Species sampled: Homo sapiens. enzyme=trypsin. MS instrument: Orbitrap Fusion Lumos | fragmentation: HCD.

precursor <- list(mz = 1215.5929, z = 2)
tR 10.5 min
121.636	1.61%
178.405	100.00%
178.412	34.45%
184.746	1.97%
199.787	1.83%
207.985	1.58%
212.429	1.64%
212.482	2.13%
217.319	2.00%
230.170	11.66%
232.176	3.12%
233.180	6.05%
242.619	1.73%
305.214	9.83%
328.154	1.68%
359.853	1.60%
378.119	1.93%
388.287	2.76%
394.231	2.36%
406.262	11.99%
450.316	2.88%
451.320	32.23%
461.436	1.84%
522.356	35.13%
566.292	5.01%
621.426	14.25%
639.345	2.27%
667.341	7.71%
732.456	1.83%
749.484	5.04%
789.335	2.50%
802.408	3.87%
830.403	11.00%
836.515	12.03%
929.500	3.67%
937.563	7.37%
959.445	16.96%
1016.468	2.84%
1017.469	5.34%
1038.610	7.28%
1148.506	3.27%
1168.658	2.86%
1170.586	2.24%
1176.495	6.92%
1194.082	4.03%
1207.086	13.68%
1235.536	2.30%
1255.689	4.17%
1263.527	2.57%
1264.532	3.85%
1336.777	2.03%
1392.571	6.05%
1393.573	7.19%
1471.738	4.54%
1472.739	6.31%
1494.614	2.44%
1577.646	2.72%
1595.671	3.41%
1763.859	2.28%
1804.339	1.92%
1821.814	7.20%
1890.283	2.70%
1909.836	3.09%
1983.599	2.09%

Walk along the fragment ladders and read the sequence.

Taking the precursor at m/z 1215.5929 with its charge of 2+, we get a neutral mass of 2429.171 Da.

y series, reading in from the C-terminus, initial value water plus a proton (19.018):
y1 451.320: +432.302 = K(+304.21)
y2 522.356: +71.036 = A
y3 621.426: +99.070 = V
y4 749.484: +128.058 = Q
y5 836.515: +87.031 = S
y6 937.563: +101.048 = T
y7 1038.610: +101.047 = T
y 1471.738: +433.128 = an open gap
From the final y ion to the full peptide (MH+): 958.44 = an open gap

b series (read from the N-terminus; start 1.007, a proton):
b1 406.262: +405.255 = T with the terminal +304.21
b2 566.292: +160.030 = C(+57.02)
b3 667.341: +101.049 = T
b4 830.403: +163.062 = Y
b5 959.445: +129.042 = E
b6 1016.468: +57.023 = G
b7 1176.495: +160.027 = C(+57.02)
b8 1263.527: +87.032 = S
b9 1392.571: +129.044 = E

The matching sequence is (+304.21)-TC(+57.02)TYEGC(+57.02)SETTSQVAK(+304.21), which has a calculated mass of 2429.170 Da.

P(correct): 0.99
Identified fragments: 305.214 -> cleaved tag | 406.262 -> b1 | 451.320 -> y1 | 522.356 -> y2 | 566.292 -> b2 | 621.426 -> y3 | 639.345 -> a3 | 667.341 -> b3 | 732.456 -> y4-NH3 | 749.484 -> y4 | 802.408 -> a4 | 830.403 -> b4 | 836.515 -> y5 | 937.563 -> y6 | 959.445 -> b5 | 1016.468 -> b6 | 1038.610 -> y7 | 1148.506 -> a7 | 1176.495 -> b7 | 1207.086 -> precursor-NH3²⁺ | 1235.536 -> a8 | 1263.527 -> b8 | 1264.532 -> b8+i | 1392.571 -> b9 | 1393.573 -> b9+i | 1471.738 -> y11 | 1472.739 -> y11+i